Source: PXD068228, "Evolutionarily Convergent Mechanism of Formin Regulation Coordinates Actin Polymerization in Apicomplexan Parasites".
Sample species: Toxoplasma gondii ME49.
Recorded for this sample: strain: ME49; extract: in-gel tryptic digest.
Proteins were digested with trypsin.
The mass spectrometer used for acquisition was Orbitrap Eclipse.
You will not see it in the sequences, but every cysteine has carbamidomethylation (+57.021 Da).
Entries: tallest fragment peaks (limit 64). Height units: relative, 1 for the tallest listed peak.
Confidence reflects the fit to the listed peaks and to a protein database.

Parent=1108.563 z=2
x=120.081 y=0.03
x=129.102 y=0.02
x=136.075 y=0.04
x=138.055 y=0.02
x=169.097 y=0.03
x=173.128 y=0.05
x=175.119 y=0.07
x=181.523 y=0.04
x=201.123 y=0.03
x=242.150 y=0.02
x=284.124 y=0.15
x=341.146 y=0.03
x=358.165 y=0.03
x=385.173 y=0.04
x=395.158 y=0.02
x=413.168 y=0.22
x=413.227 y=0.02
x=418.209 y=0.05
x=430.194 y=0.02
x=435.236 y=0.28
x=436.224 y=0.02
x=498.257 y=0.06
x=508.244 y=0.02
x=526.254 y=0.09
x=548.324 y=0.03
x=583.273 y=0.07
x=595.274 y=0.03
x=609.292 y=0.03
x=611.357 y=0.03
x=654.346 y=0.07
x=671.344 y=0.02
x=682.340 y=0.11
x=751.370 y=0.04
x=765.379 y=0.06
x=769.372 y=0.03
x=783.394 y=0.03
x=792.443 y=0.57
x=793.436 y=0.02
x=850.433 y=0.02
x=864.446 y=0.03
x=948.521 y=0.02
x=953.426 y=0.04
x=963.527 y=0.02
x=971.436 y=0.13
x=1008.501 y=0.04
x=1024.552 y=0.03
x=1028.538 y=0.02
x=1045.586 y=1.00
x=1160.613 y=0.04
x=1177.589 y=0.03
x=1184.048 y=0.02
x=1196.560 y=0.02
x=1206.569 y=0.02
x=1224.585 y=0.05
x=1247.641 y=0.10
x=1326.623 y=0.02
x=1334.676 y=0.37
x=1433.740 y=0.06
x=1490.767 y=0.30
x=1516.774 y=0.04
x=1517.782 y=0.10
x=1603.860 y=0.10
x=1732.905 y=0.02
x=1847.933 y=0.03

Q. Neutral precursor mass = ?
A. 2215.111 Da; that is (m/z − 1.00728) times 2.

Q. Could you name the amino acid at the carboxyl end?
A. R = arginine.

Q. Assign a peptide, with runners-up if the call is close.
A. TVPADELGVSSDPGVPFIPYR - firm, 99%

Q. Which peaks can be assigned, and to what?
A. {"175.119": "y1", "435.236": "y3", "548.324": "y4", "792.443": "y6", "948.521": "y8", "1045.586": "y9", "1160.613": "y10", "1247.641": "y11", "1334.676": "y12", "1433.740": "y13", "1490.767": "y14", "1603.860": "y15", "1732.905": "y16", "1847.933": "y17", "1008.501": "y19 2+", "201.123": "b2", "783.394": "b8", "418.209": "y3-NH3", "1028.538": "y9-NH3", "793.436": "y15-H2O 2+", "595.274": "b6-H2O", "765.379": "b8-H2O", "864.446": "b9-H2O", "173.128": "a2", "169.097": "internal PA", "284.124": "internal PAD", "413.168": "internal PADE", "526.254": "internal PADEL", "583.273": "internal PADELG", "611.357": "internal PGVPFI", "120.081": "immonium F", "136.075": "immonium Y"}

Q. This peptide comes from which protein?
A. Uncharacterized protein (TGME49_312420, S8EY22), residues 488 to 508.